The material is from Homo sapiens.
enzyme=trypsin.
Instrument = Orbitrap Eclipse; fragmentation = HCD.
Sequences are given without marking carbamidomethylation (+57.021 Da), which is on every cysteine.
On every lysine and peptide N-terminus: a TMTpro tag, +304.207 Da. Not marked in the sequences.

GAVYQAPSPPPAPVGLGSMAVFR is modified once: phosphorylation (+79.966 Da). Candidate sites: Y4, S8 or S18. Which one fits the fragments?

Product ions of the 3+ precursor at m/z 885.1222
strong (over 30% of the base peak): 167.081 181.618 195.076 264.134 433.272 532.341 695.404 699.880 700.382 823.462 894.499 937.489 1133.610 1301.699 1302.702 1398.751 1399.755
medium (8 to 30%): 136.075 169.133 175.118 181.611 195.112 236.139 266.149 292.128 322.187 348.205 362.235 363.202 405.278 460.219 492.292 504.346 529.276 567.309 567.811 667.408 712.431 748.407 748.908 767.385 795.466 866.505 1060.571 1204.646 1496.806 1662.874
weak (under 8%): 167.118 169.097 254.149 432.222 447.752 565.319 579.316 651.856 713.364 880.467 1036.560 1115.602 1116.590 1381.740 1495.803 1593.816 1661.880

The site is S8, and the peptide is written GAVYQAPS(ph)PPPAPVGLGSMAVFR. Placement on S8 fits b4+ at 695.404, b5+ at 823.462 and b6+ at 894.499; placement on Y4 does not. For y11+ at 1133.610, y13+ at 1301.699 and y14+ at 1398.751, S8 gives a match and placement on S18 gives none.

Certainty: very high
Ions assigned:
136.075 → immonium Y
167.118 → int(PP-CO)
169.097 → int(AP)
175.118 → y1+
195.112 → int(PP)
254.149 → int(PVG)
264.134 → int(YQ-CO)
266.149 → int(PPA)
292.128 → int(YQ)
322.187 → y2+
362.235 → b1+
363.202 → int(PPPA)
405.278 → a2+
432.222 → y8-NH3++
433.272 → b2+
460.219 → int(YQAP)
492.292 → y4+
504.346 → a3+
532.341 → b3+
567.309 → y11++
567.811 → y11++ isotope
667.408 → a4+
695.404 → b4+
699.880 → y14++
700.382 → y14++ isotope
748.407 → y15++
748.908 → y15++ isotope
767.385 → y7+
795.466 → a5+
823.462 → b5+
866.505 → a6+
880.467 → y8+
894.499 → b6+
937.489 → y9+
1036.560 → y10+
1060.571 → b8-H3PO4+
1115.602 → y11-H2O+
1116.590 → y11-NH3+
1133.610 → y11+
1204.646 → y12+
1301.699 → y13+
1302.702 → y13+ isotope
1398.751 → y14+
1399.755 → y14+ isotope
1495.803 → y15+
1496.806 → y15+ isotope
1661.880 → y17-H3PO4+
1662.874 → y17-H3PO4+ isotope